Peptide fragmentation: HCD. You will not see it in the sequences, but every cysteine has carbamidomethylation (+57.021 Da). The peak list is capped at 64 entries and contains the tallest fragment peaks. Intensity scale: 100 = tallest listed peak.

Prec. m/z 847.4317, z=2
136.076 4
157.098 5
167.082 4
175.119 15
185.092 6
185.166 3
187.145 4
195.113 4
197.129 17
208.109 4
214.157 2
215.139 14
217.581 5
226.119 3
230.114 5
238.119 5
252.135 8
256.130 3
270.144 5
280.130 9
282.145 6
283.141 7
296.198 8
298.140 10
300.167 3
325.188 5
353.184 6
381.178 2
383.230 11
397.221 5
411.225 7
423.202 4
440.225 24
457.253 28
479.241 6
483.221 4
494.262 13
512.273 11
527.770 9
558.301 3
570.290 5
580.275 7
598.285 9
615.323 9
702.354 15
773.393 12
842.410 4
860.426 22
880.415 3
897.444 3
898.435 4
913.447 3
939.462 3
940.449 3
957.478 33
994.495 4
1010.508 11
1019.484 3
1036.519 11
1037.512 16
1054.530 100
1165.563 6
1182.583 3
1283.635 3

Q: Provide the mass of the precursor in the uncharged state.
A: 1692.849 Da, found by subtracting 1.00728 from the m/z and multiplying the difference by 2.

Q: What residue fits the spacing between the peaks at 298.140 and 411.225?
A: For a gap of 113.085, the match is leucine or isoleucine (L/I), with residue mass 113.084.

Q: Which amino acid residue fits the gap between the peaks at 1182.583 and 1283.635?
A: The peaks are 101.052 apart, matching threonine (T) with residue mass 101.048.

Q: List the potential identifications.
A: {"[-17.0265]-QSVLTQPPSASGTPGQR": "99%"}

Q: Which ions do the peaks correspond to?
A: {"internal-PS-CO": 157.098, "internal-PS-H2O": 167.082, "y1": 175.119, "internal-PS": 185.092, "internal-LT-CO": 187.145, "internal-PP": 195.113, "internal-LT-H2O": 197.129, "internal-LT": 215.139, "internal-QP": 226.119, "internal-TQ": 230.114, "internal-PSA-H2O": 238.119, "internal-PSA": 256.130, "a3": 270.144, "b3-H2O": 280.130, "internal-PPS": 282.145, "internal-PGQ": 283.141, "b3": 298.140, "internal-PPSA": 353.184, "a4": 383.230, "b4": 411.225, "y4-NH3": 440.225, "y4": 457.253, "y10^2": 479.241, "b5-H2O": 494.262, "b5": 512.273, "y11^2": 527.770, "y5": 558.301, "y6": 615.323, "y7": 702.354, "y8": 773.393, "y9-H2O": 842.410, "y9": 860.426, "y10-H2O": 939.462, "y10-NH3": 940.449, "y10": 957.478, "y11-H2O": 1036.519, "y11-NH3": 1037.512, "y11": 1054.530, "y12-NH3": 1165.563, "y12": 1182.583, "y13": 1283.635}

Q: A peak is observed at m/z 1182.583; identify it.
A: Ion y12 is the peak at m/z 1182.583: the last 12 residues (QPPSASGTPGQR), charge 1+.

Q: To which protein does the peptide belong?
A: Immunoglobulin lambda variable 1-44 (IGLV1-44, P01699), residues 20 to 36; number of other genes with the same peptide: 1.